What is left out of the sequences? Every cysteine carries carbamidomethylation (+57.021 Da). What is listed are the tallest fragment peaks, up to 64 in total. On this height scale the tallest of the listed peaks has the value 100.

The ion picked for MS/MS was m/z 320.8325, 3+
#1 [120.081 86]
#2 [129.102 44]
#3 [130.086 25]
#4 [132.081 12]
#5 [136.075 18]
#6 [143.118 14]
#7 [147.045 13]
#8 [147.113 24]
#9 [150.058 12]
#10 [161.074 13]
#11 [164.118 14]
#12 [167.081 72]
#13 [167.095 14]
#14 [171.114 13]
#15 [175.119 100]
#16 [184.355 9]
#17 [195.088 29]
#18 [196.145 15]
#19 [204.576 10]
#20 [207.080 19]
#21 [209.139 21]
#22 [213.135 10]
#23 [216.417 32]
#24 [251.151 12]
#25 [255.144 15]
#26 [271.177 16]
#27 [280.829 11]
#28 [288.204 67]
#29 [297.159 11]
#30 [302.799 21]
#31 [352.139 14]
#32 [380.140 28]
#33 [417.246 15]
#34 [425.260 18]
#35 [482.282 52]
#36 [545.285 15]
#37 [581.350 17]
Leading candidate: (pyro)-QMHVGHLR
Match probability: 0.99
Elemental formula: C41H65N15O10S | Calculated mass: 959.4760 Da | Precursor mass error: -0.3 ppm | Matched intensity: 33% | Backbone bonds with an ion: 5 of 7 | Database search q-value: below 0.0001 | From protein: Arginine--tRNA ligase (argS, B4ETN5) | Protein's organism: Proteus mirabilis | Stretches of unproven order: Q1-H3
Matched peaks:
  175.119 y(1)
  288.204 y(2)
  425.260 y(3)
  213.135 y(3)²⁺
  482.282 y(4)
  581.350 y(5)
  380.140 b(3)
  271.177 y(2)-NH3

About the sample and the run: The study's record names Candida albicans and Proteus mirabilis HI4320. Experimental condition: strain: HI4320; medium: KBM cell culture medium; treatment: none (unconditioned medium); time: 5 h. Protease for the digest: trypsin. The measurements were made on Q Exactive HF.